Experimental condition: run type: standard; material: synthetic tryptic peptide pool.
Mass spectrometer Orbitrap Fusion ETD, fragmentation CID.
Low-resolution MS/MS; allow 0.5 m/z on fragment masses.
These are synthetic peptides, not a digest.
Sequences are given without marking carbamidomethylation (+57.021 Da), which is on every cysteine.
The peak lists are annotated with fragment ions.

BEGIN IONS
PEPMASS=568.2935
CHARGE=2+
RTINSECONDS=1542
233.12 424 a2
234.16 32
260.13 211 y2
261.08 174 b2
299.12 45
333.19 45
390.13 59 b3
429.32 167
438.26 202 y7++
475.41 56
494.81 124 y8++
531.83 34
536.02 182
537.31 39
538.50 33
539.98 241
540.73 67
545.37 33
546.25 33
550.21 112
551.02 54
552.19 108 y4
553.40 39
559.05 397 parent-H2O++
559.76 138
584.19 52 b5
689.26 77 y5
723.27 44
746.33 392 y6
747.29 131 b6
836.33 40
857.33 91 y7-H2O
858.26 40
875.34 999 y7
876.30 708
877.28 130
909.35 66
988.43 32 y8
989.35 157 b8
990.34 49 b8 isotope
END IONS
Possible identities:
1. FIEGHYELK	high
PTMs: none; Monoisotopic mass: 1134.5710 Da; Error: +1.3 ppm; Explained intensity: 61%; Observed mass: 1134.572 Da; Order not shown by the fragments: none